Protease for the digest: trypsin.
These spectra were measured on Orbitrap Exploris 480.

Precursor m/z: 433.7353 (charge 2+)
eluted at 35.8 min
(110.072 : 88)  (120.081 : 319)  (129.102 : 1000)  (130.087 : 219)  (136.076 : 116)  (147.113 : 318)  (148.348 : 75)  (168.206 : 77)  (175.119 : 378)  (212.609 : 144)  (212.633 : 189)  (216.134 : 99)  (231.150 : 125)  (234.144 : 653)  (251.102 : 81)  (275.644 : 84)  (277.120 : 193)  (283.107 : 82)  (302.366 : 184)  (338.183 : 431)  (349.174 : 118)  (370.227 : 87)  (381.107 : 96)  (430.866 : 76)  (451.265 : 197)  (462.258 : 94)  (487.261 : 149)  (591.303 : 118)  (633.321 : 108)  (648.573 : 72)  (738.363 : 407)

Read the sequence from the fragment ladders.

Since the precursor at m/z 433.7353 has charge 2+, its neutral mass is 865.456 Da.

y series, C-terminal residue first, counted from water plus a proton (19.018):
y1 147.113: +128.095 = K
y2 234.144: +87.031 = S
y3 349.174: +115.030 = D
y4 462.258: +113.084 = L/I
y5 591.303: +129.045 = E
y6 738.363: +147.060 = F
End of the y ladder to MH+: 128.10 = K

Assigned peptide KFEIDSK, theoretical mass 865.455 Da. Note that the steps do not separate L from I.

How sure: confident, 99%
Ion assignments:
y1	147.11
y2	234.14
y3	349.17
y4	462.26
y5	591.30
y6	738.36
b5	633.32
y1-H2O	129.10
y1-NH3	130.09
y2-H2O	216.13
imm F	120.08